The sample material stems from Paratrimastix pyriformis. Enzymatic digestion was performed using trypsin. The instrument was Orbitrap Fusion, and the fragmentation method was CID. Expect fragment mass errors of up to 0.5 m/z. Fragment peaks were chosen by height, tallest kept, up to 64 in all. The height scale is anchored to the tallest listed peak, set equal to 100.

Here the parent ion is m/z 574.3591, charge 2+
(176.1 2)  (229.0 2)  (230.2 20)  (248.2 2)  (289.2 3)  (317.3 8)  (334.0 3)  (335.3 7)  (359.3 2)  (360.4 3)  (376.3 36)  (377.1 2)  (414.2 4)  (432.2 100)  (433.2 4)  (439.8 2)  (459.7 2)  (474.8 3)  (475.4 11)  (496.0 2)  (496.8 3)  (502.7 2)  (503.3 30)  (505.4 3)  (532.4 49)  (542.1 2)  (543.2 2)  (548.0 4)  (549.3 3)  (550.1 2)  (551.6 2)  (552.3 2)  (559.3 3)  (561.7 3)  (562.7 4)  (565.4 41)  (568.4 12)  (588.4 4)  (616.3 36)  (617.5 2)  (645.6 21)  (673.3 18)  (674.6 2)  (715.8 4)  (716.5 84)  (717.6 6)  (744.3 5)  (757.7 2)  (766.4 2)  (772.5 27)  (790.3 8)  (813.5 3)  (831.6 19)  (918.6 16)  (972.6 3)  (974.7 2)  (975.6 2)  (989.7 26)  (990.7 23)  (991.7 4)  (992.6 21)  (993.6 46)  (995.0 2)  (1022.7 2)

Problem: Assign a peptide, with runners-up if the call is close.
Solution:
1. [TMT6plex]-SDALGVK[TMT6plex] - almost certain, 99%

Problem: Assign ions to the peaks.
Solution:
a1: 289.2
b1: 317.3
y1: 376.3
y1 iso1: 377.1
b2-H2O: 414.2
b2: 432.2
b2 iso1: 433.2
y2: 475.4
b3: 503.3
y3: 532.4
parent-H2O(2+): 565.4
a4: 588.4
b4: 616.3
y4: 645.6
b5: 673.3
y5: 716.5
y5 iso1: 717.6
b6: 772.5
y6-H2O: 813.5
y6: 831.6

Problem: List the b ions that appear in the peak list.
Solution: b1, b2, b3, b4, b5 and b6.

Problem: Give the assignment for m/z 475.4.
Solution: The annotation at m/z 475.4 is y2, which stands for the last 2 residues (VK), charge 1+.